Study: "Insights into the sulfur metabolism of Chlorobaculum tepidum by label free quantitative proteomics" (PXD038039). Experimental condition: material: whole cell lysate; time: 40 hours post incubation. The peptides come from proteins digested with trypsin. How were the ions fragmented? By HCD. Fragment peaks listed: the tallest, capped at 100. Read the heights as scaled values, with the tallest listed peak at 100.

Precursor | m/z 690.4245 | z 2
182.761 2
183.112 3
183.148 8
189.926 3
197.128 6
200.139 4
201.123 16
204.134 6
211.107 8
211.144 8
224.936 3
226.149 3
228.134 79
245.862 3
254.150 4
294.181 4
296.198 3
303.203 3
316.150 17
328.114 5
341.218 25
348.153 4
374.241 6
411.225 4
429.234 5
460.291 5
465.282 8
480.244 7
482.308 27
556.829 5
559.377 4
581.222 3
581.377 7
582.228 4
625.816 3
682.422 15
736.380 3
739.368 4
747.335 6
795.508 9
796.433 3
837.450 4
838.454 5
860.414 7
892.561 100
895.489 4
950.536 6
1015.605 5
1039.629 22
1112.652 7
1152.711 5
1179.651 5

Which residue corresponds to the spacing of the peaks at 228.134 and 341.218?
Observed 113.084, residue mass 113.084, matched to leucine or isoleucine (L/I).

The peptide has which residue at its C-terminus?
Arginine (R).

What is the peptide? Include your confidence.
LNIFPITVPPLR [0.99]

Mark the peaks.
183.148	internal PI-CO
197.128	internal VP
200.139	a2
211.107	b2-NH3
211.144	internal PI
228.134	b2
294.181	internal VPP
341.218	b3
465.282	y4-NH3
482.308	y4
581.377	y5
682.422	y6
795.508	y7
892.561	y8
1039.629	y9
1152.711	y10
Further peaks fit a co-eluting peptide: TVDLISVFEAVGK, 2+, precursor 689.39. Ions: b2 201.123, y2 204.134, y3 303.203, b3 316.150, y4 374.241, b4 429.234